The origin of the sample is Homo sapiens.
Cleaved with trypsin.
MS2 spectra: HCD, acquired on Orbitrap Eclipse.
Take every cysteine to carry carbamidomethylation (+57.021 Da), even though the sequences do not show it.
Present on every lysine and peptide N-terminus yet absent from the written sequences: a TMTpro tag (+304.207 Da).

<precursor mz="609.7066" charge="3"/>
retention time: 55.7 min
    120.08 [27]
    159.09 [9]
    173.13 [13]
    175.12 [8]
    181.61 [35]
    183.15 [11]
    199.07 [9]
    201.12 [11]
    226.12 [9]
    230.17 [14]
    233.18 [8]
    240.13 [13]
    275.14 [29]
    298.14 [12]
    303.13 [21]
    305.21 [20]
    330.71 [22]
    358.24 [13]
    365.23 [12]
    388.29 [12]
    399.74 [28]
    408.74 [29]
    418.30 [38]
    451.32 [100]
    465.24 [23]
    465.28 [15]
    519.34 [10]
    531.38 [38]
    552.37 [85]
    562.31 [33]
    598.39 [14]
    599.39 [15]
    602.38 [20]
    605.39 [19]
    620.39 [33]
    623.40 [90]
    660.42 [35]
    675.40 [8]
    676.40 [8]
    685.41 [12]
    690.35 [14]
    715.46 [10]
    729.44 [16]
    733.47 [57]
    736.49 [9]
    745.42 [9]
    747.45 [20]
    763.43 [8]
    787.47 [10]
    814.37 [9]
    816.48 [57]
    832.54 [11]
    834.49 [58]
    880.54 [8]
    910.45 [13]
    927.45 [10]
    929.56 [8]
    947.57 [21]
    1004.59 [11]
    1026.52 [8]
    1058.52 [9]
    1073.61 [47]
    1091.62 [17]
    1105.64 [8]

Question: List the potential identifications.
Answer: LIESSLGSIATK (0.99)

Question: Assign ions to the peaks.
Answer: int(SL-CO) 173.13; int(SL) 201.12; intact tag 305.21; b1 418.30; y1 451.32; b2 531.38; y2 552.37; y3-H2O 605.39; y3 623.40; b3 660.42; b4-H2O 729.44; y4 736.49; b4 747.45; b5-H2O 816.48; b5 834.49; y6 880.54; b6-H2O 929.56; b6 947.57; b7 1004.59; b8-H2O 1073.61; b8 1091.62

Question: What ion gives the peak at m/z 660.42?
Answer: The ion observed at m/z 660.42 is b3. It represents the first 3 residues (LIE), charge 1+.

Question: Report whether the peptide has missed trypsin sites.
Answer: Missed sites: 0.

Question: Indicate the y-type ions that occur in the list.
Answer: y1, y2, y3, y4 and y6.

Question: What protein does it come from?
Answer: Phosphatidylinositol 4-phosphate 3-kinase C2 domain-containing subunit alpha (PIK3C2A, O00443), residues 1374 to 1385.